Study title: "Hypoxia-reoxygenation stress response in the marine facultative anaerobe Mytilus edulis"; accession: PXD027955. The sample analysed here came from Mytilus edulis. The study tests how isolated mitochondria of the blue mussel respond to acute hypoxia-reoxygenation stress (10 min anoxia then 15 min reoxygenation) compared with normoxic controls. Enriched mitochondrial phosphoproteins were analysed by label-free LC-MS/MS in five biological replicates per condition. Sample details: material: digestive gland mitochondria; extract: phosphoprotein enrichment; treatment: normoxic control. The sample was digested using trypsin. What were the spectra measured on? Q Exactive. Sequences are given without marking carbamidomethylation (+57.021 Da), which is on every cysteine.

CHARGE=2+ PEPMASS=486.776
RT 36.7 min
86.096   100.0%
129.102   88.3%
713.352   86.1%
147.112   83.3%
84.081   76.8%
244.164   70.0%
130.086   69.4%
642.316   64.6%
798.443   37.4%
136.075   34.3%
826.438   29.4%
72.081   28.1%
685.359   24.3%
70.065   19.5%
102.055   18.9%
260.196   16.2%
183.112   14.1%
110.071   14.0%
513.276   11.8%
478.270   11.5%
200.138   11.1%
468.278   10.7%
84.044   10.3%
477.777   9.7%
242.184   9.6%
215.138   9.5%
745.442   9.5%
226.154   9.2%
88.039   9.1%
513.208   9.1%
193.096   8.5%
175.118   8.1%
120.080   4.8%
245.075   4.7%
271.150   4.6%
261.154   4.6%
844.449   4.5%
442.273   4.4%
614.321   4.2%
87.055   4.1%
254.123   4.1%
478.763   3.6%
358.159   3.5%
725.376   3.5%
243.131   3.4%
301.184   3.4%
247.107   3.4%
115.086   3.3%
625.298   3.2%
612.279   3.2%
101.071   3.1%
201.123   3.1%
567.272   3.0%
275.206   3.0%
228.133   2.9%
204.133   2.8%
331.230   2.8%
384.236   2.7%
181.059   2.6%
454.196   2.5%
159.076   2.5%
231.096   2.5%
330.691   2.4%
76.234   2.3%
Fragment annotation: y1 +K 147.112, y2 +L 260.196, y3 +A 331.230, b2 +NR 271.150, b3 +L 384.236, b4 +E 513.276, b5 +E 642.316, b6 +A 713.352, b7 +L 826.438, y1-18 129.102, y1-17 130.086, y2-18 242.184, b2-17 254.123, b5-17 625.298, a1 87.055, a5 614.321, a6 685.359, a7 798.443, internal LE-28 215.138, internal LE 243.131, E-18 immonium 84.044, K-17 immonium 84.081, L/I immonium 86.096, E immonium 102.055
Putative peptide: NRLEEALK, 98%
Mods: none; Formula: C41H73N13O14; Calculated monoisotopic mass: 971.5400 Da; Matched intensity: 68%; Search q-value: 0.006; Protein's organism: Mytilus edulis